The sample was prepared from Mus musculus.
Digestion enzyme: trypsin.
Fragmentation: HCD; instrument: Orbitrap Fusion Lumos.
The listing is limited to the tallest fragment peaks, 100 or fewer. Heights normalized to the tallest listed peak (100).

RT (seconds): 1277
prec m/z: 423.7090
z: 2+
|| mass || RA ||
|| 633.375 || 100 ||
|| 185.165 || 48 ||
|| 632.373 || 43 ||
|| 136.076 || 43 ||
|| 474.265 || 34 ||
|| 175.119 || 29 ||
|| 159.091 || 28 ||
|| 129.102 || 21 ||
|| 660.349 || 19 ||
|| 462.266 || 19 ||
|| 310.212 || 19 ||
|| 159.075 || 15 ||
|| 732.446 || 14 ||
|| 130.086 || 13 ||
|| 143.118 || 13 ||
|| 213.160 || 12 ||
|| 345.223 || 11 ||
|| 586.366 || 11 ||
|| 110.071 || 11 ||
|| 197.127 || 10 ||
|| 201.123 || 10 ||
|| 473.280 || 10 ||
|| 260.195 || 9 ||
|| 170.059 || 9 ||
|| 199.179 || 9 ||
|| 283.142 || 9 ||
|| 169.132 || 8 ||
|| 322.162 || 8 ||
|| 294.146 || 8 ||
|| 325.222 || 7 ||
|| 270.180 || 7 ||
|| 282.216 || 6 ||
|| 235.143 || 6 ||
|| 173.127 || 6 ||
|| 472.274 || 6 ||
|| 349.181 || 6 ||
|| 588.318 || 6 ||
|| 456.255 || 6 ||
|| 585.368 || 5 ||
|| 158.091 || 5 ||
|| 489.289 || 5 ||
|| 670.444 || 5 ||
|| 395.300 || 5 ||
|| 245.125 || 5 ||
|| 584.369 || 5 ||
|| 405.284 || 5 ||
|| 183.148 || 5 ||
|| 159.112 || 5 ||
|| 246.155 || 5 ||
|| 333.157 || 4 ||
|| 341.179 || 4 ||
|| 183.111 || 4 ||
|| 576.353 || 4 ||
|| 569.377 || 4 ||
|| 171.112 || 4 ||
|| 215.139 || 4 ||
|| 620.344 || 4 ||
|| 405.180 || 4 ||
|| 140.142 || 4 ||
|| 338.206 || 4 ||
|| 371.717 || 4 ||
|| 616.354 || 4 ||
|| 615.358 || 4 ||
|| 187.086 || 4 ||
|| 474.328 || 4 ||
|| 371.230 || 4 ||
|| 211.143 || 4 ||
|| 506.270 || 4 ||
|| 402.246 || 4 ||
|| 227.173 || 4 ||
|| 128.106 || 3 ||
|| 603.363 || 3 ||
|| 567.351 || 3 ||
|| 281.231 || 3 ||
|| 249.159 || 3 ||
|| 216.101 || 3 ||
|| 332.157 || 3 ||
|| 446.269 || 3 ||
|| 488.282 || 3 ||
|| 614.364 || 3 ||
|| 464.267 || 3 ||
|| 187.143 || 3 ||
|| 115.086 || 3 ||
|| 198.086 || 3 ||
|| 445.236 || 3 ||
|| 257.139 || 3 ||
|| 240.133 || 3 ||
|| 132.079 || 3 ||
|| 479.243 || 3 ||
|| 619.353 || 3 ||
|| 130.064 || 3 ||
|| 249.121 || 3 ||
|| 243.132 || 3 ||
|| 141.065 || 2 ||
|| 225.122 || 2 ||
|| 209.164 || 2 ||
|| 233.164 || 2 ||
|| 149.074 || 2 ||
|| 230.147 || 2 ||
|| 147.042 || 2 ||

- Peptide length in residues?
  The peptide has 7 residues.

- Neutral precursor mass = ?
  M = (m/z − 1.00728) × 2 = 845.403 Da.

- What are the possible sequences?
  DAWEVAR [95%]

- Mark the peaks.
  158.091 is y1-NH3, 159.075 is a2, 159.091 is W immonium, 175.119 is y1, 246.155 is y2, 322.162 is y5-NH3^2, 345.223 is y3, 456.255 is y4-H2O, 474.265 is y4, 660.349 is y5

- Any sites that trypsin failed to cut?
  Missed sites: 0.

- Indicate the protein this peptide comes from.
  Isoform 2 of Tyrosine-protein kinase Fyn (Fyn, P39688-2), residues 259 to 265.

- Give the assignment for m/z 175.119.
  The ion at m/z 175.119 is y1, corresponding to the last residue (R), charge 1+.

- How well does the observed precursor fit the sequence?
  A theoretical m/z of 423.7089 puts the error at +0.3 ppm.